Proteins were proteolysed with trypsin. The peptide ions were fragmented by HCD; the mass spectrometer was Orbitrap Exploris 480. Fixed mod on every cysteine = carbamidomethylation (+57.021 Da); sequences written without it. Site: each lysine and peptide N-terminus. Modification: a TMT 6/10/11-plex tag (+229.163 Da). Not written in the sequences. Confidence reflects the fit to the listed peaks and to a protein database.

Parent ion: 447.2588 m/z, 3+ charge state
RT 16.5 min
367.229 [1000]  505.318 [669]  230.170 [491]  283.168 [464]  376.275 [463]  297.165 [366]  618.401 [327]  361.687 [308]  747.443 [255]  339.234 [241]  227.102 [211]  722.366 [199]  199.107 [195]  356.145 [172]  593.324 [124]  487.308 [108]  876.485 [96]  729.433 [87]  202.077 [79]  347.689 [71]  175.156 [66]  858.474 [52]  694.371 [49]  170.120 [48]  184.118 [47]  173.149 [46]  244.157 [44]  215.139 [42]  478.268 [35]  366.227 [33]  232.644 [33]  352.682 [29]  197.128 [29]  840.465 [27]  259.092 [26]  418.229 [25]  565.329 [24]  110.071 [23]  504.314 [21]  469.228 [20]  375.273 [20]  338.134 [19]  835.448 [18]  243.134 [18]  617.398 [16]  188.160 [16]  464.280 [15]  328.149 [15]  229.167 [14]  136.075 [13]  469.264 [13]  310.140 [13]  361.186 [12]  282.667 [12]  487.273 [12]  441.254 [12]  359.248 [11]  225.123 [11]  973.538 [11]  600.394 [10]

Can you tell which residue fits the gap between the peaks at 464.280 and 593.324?
The spacing of 129.044 matches glutamate (E), whose residue mass is 129.043.

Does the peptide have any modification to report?
The answer is no.

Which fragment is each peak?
{"110.07": "immonium H", "184.12": "b1²⁺", "199.11": "internal-PE-CO", "215.14": "internal-EL-CO", "225.12": "internal-EL-H2O", "227.10": "internal-PE", "230.17": "whole tag", "232.64": "b2²⁺", "243.13": "internal-EL", "244.16": "y2-H2O²⁺", "259.09": "internal-EE", "297.17": "b3²⁺", "338.13": "internal-PEE-H2O", "339.23": "a1", "352.68": "b4-H2O²⁺", "356.15": "internal-PEE", "359.25": "y1-NH3", "361.69": "b4²⁺", "367.23": "b1", "376.28": "y1", "418.23": "b5²⁺", "441.25": "precursor-H2O³⁺", "464.28": "b2", "469.23": "internal-PEEL", "478.27": "y6-H2O²⁺", "487.27": "y6²⁺", "487.31": "y2-H2O", "505.32": "y2", "565.33": "a3", "593.32": "b3", "600.39": "y3-H2O", "618.40": "y3", "694.37": "a4", "722.37": "b4", "729.43": "y4-H2O", "747.44": "y4", "835.45": "b5", "858.47": "y5-H2O", "876.49": "y5", "973.54": "y6"}

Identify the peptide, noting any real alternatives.
1. HPEELEK | 0.99

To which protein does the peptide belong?
NUDIX domain-containing protein (EU348_03555, A0A411DIT4, Chryseobacterium indologenes), residues 16 to 22.